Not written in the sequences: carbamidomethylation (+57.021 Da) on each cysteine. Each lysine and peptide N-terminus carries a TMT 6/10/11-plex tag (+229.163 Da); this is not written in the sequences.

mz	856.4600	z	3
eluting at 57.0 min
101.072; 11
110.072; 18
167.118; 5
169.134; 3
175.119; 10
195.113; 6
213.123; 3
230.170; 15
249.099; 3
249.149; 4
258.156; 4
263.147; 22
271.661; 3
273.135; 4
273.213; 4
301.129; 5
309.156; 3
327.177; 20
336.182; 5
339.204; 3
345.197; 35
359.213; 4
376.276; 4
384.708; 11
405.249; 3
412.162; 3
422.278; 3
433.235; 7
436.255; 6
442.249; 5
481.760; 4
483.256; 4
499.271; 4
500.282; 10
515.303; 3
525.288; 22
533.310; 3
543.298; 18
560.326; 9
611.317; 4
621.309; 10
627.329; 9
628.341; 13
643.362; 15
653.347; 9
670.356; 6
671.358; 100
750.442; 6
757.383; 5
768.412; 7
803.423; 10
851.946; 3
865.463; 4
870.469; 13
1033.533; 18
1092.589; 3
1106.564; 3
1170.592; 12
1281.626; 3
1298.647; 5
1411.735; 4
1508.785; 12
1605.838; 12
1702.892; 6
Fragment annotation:
- 101.072: immonium Q
- 110.072: immonium H
- 167.118: internal PP-CO
- 175.119: y1
- 195.113: internal PP
- 230.170: cleaved tag
- 273.135: internal HY-CO
- 301.129: internal HY
- 339.204: internal PLQ
- 345.197: b1
- 405.249: internal PPPL
- 436.255: internal PPLQ
- 442.249: b2
- 483.256: y4-NH3
- 500.282: y4
- 515.303: a3
- 525.288: b3-H2O
- 533.310: internal PPPLQ
- 543.298: b3
- 611.317: y5-NH3
- 628.341: y5
- 643.362: a4
- 653.347: b4-H2O
- 671.358: b4
- 757.383: y6
- 768.412: b5
- 803.423: y13++
- 851.946: y14++
- 865.463: b6
- 870.469: y7
- 1033.533: y8
- 1170.592: y9
- 1281.626: y10-NH3
- 1298.647: y10
- 1411.735: y11
- 1508.785: y12
- 1605.838: y13
- 1702.892: y14
Possible identities:
1) DPTQPPPPPLQHYLEQPVER [near certain, 99%]
Precursor mass error: +7.7 ppm; Protein: Obscurin (Obscn, A2AAJ9); Species: Mus musculus

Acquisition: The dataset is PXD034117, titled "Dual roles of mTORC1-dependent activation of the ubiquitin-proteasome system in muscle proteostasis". Sampled organism(s): Mus musculus. Conditions of this sample: material: skeletal muscle. The proteins had been digested by trypsin. Mass spectrometer: Q Exactive HF.